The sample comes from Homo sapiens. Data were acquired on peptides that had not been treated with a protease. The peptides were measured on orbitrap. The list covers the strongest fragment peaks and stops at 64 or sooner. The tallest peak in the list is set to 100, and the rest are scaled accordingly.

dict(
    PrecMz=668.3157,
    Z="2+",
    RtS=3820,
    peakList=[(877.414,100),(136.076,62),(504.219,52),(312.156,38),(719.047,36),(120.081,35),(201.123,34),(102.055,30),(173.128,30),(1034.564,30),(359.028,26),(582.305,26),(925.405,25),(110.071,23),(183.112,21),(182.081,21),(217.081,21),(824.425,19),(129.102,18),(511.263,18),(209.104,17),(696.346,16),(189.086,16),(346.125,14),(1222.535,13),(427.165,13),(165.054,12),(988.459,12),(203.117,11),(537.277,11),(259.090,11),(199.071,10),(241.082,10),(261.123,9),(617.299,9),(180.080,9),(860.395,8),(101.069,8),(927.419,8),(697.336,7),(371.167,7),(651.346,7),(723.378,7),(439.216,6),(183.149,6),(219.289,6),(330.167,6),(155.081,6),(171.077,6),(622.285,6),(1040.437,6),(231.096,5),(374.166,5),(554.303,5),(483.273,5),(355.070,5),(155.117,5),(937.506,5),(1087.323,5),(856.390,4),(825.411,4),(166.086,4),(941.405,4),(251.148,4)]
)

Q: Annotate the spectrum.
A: 182.081 y1 +Y, 504.219 y4 +HAN, 617.299 y5 +I, 877.414 y7 +PY, 439.216 y7^2+, 1222.535 y10 +SEE, 201.123 b2 +LS, 330.167 b3 +E, 860.395 y7-17, 988.459 y8-18, 183.112 b2-18, 312.156 b3-18, 173.128 a2, 189.086 int SE-28, 199.071 int SE-18, 209.104 int HA, 217.081 int SE, 231.096 int EE-28, 241.082 int EE-18, 251.148 int IH, 259.090 int EE, 261.123 int PY, 346.125 int SEE, 511.263 int PYIH, 582.305 int PYIHA, 696.346 int PYIHAN, 102.055 immonium E, 110.071 immonium H, 136.076 immonium Y

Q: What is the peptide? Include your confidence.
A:
* LSEEPYIHANY	0.99